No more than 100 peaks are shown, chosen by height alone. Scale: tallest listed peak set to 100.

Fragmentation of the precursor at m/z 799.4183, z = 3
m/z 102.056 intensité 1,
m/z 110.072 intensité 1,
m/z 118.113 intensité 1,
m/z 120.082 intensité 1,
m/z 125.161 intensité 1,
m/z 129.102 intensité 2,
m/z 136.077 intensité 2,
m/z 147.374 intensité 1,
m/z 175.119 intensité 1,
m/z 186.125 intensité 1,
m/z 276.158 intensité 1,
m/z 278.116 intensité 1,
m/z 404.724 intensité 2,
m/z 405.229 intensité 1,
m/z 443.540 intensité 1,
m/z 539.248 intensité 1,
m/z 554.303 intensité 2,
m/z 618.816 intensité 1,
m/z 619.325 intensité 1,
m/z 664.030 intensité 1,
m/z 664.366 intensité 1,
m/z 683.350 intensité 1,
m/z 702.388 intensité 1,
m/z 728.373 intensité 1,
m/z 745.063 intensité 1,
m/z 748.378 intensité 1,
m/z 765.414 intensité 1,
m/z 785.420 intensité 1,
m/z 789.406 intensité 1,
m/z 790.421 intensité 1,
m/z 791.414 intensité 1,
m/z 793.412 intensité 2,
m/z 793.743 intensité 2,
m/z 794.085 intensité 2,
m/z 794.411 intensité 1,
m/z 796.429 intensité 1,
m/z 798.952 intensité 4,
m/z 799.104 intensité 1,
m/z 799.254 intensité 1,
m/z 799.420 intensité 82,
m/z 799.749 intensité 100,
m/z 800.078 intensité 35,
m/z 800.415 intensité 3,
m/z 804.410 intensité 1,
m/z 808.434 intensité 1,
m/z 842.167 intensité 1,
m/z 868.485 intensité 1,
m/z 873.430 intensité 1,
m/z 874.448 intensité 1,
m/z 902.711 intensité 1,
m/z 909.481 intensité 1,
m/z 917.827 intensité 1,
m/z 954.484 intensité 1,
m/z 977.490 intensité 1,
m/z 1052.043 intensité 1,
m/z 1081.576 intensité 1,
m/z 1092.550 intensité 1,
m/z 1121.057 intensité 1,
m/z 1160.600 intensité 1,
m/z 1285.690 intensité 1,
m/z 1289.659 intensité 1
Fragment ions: 175.119: y1, 276.158: y4^2+, 808.434: y7, 404.724: y7^2+, 554.303: y10^2+, 618.816: y11^2+, 683.350: y12^2+, 804.410: y14^2+, 664.030: y17^3+, 745.063: y19^3+, 278.116: b2, 1160.600: b9, 1289.659: b10, 790.421: y7-H2O, 791.414: y7-NH3, 977.490: y9-NH3, 793.412: parent-H2O^3+, 799.420: parent^3+, 102.056: E immonium, 136.077: Y immonium, 405.229: y7^2+ M+1, 664.366: y17^3+ M+1, 793.743: parent-H2O^3+ M+1, 799.749: parent^3+ M+1, 800.078: parent^3+ M+2, 800.415: parent^3+ M+3
Putative peptide: YNELLRIEEELGESAVYRGR [90%]
Molecular formula: C104H166N30O35
Theoretical neutral mass: 2395.2132 Da
Share of listed intensity explained: 89%
Organism: Acididesulfobacillus acetoxydans
Residues whose order the peaks leave open: L4-R6, I7-E8, L11-E13, S14-V16, Y17-G19

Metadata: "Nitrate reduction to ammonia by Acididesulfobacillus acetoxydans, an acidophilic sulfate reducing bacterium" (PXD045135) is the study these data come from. organism=Acididesulfobacillus acetoxydans. Acididesulfobacillus acetoxydans, an acidophilic sulfate reducer, was grown with nitrate or sulfate as electron acceptor to find enzymes of dissimilatory nitrate reduction to ammonium. Comparative proteomics of four biological replicates per condition was performed. Experimental condition: strain: DSM 29876; material: cells; medium: anoxic basal medium with glycerol and yeast extract; time: mid-exponential phase; treatment: sulfate as electron acceptor (20 mM sulfate). The peptides result from digestion with trypsin. MS/MS on Orbitrap Exploris 480, fragmentation by HCD.